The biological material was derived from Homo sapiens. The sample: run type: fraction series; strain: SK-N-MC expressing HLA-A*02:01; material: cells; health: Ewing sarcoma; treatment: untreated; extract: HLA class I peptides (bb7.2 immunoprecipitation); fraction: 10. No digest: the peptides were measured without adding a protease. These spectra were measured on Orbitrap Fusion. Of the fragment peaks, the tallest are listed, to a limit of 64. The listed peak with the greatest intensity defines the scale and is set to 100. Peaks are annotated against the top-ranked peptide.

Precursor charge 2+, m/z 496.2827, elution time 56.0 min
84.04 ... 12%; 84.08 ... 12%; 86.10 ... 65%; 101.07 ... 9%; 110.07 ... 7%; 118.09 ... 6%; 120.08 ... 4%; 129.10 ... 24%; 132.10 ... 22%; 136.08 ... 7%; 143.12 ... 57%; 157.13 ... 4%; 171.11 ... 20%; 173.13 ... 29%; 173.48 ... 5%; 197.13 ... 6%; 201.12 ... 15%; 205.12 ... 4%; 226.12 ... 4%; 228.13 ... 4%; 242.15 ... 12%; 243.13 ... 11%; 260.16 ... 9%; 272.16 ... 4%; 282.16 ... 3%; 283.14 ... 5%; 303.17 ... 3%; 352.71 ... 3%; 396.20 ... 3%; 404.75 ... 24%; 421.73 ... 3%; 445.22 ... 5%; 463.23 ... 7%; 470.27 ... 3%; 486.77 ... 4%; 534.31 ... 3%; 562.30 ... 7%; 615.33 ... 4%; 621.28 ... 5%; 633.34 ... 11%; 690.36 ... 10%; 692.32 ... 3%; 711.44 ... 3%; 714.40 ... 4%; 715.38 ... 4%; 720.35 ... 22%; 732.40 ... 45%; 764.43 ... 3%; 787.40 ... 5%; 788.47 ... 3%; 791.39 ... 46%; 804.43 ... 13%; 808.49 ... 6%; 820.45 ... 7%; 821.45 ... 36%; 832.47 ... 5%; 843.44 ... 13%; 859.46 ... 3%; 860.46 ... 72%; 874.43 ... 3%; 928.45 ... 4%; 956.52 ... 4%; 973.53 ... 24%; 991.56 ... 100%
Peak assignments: 84.04: imm. Q-NH3; 84.08: imm. K-NH3; 86.10: imm. L/I; 101.07: imm. Q; 132.10: y1; 136.08: imm. Y; 143.12: a2; 171.11: b2; 228.13: b3; 242.15: y2-H2O; 243.13: y2-NH3; 260.16: y2; 421.73: b8-H2O++; 463.23: int. GNKY; 470.27: b5; 615.33: b6-H2O; 633.34: b6; 714.40: b7-H2O; 715.38: b7-NH3; 732.40: b7; 764.43: y6; 804.43: y7-NH3; 821.45: y7; 832.47: a8; 843.44: b8-NH3; 860.46: b8; 991.56: parent
Likeliest peptide: GLGNKYVQL
Confidence in the match: 0.99
Next best: none
Precursor mass error: +1.0 ppm | Explained intensity: 64% | Species: Homo sapiens | Precursor neutral mass: 990.551 Da | Residues the ladder does not order: G1-L2, N4-K5